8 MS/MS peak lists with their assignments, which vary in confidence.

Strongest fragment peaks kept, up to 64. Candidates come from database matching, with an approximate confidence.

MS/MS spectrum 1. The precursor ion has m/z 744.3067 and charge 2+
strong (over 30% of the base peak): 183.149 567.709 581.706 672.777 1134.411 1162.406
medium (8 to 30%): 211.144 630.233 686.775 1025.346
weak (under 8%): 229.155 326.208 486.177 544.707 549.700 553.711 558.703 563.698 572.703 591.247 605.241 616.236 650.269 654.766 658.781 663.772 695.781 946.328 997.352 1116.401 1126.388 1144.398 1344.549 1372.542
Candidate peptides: no peptide assigned
Measured neutral mass: 1486.599 Da

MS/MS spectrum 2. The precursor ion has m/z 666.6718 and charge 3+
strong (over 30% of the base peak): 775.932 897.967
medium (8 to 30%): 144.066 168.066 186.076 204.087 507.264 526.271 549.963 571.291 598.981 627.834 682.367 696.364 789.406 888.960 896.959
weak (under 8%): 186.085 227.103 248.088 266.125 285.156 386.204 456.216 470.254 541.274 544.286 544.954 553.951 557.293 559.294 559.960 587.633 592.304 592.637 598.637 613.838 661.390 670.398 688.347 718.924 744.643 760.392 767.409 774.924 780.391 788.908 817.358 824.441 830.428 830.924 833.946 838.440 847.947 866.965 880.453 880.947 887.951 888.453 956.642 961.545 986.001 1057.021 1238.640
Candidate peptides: unknown
Measured neutral mass: 1996.994 Da

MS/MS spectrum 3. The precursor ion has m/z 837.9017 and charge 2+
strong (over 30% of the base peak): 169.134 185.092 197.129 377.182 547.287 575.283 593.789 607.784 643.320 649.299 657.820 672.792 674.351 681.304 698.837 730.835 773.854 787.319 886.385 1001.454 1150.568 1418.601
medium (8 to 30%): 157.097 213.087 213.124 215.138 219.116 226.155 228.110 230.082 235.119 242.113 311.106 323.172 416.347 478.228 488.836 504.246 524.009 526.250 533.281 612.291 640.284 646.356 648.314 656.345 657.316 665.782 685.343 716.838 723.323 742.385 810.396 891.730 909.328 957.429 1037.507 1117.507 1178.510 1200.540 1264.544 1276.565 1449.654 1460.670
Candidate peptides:
1) VPSGYGLPHQNYM[Oxidation]VP 0.90
Formula: C76H111N19O22S
Cleavages seen: 6 of 14
From protein: SEC24 homolog B, COPII coat complex component (Sec24b, Q80ZX0)
Organism: Mus musculus
Measured neutral mass: 1673.789 Da
Labelled peaks:
169.134: a2
197.129: b2
215.138: y2
242.113: PSG internal
323.172: b4-18
504.246: b5
575.283: y5-64
640.284: PHQNY internal
646.356: a7
648.314: b12-18^2+
656.345: b7-18
657.316: b12^2+
674.351: b7
730.835: b13^2+
787.319: PHQNYM[Oxidation] internal
1001.454: y8
1150.568: b11
1460.670: b13

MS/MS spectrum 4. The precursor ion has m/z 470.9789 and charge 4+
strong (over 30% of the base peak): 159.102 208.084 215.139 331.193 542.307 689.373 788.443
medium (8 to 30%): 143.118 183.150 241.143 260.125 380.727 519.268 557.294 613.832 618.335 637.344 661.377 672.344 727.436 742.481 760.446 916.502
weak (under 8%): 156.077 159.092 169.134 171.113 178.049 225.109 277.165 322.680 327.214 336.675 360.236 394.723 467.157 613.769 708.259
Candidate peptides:
1) YNPYRHDM[Oxidation]VAVLGETT-[Amidated] 0.60
Measured neutral mass: 1879.886 Da
Labelled peaks:
519.268: y5
618.335: y6
672.344: y12^2+
689.373: y7
788.443: y8

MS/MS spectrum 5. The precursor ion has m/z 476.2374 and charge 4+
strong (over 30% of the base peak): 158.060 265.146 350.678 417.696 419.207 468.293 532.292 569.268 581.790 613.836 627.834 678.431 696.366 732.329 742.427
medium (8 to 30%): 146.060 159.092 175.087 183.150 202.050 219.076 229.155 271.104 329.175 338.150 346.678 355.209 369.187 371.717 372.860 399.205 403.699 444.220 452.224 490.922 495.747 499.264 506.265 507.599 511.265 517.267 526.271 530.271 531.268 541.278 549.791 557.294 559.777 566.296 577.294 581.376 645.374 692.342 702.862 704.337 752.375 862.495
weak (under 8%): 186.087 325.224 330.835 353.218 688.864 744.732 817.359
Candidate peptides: no reliable match
Measured neutral mass: 1900.920 Da

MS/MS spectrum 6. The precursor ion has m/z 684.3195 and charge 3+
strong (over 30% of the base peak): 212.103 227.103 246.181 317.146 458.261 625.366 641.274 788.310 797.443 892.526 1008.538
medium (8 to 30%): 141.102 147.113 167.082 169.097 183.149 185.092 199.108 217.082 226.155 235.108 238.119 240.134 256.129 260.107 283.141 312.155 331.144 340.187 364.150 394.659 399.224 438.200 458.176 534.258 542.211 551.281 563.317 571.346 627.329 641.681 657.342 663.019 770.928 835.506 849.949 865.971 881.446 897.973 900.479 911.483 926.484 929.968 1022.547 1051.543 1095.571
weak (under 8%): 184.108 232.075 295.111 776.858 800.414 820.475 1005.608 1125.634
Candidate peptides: no reliable match
Measured neutral mass: 2049.937 Da

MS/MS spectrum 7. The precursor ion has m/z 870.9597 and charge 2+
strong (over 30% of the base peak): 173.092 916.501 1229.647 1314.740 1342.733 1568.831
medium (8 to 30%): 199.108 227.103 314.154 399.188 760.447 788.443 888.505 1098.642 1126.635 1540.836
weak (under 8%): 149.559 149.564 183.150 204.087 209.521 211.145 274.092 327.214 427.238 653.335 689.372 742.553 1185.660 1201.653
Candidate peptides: unassigned
Measured neutral mass: 1739.905 Da

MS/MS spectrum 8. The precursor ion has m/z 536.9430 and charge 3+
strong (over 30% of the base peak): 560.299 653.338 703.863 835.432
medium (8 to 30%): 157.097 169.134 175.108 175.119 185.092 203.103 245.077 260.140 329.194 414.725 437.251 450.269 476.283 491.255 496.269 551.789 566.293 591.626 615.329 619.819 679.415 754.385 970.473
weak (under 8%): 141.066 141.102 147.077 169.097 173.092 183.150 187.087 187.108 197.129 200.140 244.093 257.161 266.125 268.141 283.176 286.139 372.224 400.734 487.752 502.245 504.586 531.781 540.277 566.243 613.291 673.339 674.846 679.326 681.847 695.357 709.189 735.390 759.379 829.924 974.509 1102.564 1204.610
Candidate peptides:
1) TTTWQRPTAEYVR 0.99
Formula: C71H109N21O22
Cleavages seen: 9 of 12
From protein: NEDD4-like E3 ubiquitin-protein ligase WWP2 (Wwp2, Q9DBH0)
Organism: Mus musculus
Measured neutral mass: 1607.807 Da
Labelled peaks:
173.092: TA internal
175.108: a2
175.119: y1
185.092: b2-18
203.103: b2
257.161: y2-17
286.139: b3-18
437.251: y3
487.752: y8-17^2+
496.269: y8^2+
551.789: y9-17^2+
560.299: y9^2+
566.293: y4
653.338: y10^2+
703.863: y11^2+
754.385: y12^2+
835.432: y7
974.509: y8-17
1102.564: y9-17

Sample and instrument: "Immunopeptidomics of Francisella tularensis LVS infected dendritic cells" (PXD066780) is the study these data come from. No enzymatic digestion preceded the measurement of these peptides. Instrument of acquisition: Q Exactive.